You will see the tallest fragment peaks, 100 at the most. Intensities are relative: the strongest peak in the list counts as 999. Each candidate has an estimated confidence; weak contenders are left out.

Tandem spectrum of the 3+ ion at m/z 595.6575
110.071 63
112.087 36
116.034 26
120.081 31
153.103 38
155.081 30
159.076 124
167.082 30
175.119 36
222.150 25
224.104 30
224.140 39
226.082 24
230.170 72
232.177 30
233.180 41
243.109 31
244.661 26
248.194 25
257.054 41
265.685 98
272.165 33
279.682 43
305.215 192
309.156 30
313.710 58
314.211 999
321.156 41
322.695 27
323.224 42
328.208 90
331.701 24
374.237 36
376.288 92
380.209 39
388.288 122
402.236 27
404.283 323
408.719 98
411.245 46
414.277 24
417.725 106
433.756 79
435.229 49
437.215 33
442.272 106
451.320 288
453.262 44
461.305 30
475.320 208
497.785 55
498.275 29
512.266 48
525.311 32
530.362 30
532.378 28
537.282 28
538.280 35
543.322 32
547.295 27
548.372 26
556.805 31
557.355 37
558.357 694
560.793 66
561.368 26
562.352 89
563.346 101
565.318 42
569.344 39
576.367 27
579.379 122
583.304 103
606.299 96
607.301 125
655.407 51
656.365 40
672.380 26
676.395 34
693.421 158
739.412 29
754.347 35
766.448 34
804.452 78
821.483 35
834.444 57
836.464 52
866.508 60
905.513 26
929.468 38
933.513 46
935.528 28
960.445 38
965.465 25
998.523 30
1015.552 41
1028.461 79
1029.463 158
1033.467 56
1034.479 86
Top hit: (+304.21)-VAT(+79.97)PPNQNQK(+304.21) (confident, 99%)
Modified residues: a TMTpro tag on the N-terminus, phosphorylation on T3 and a TMTpro tag on K10 | Elemental formula: C62[13C]14H128N17[15N]4O25P | Error: +1.6 ppm | Bond coverage: 8 of 9 | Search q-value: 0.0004 | Protein: Transmembrane protein 214 (TMEM214, Q6NUQ4) | Protein positions: 95-104 | Taxon: Homo sapiens | Neutral mass: 1783.951 Da | Order taken from the database: none
Peak labels:
y1 +K(+304.21): 451.320
y2 +Q: 579.379
y3 +N: 693.421
y4 +Q: 821.483
y4²⁺: 411.245
y5 +N: 935.528
y7²⁺ +PP: 565.318
b1 +(+304.21)-V: 404.283
b2 +A: 475.320
y2-H2O: 561.368
y2-NH3: 562.352
y3-NH3: 676.395
y4-NH3: 804.452
y6-NH3: 1015.552
y7-NH3²⁺: 556.805
b3-H3PO4: 558.357
b4-H3PO4: 655.407
b6-H3PO4: 866.508
a1: 376.288
internal PPN: 309.156
internal PPNQ: 437.215
tag ion: 305.215

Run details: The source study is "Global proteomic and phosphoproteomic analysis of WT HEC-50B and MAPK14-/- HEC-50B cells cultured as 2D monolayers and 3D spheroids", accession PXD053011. Material from Homo sapiens was analysed. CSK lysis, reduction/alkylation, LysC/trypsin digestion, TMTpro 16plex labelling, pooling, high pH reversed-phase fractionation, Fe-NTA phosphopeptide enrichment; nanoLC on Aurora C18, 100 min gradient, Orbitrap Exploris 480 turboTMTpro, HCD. Digestion was done with trypsin. MS/MS on Orbitrap Exploris 480, fragmentation by HCD.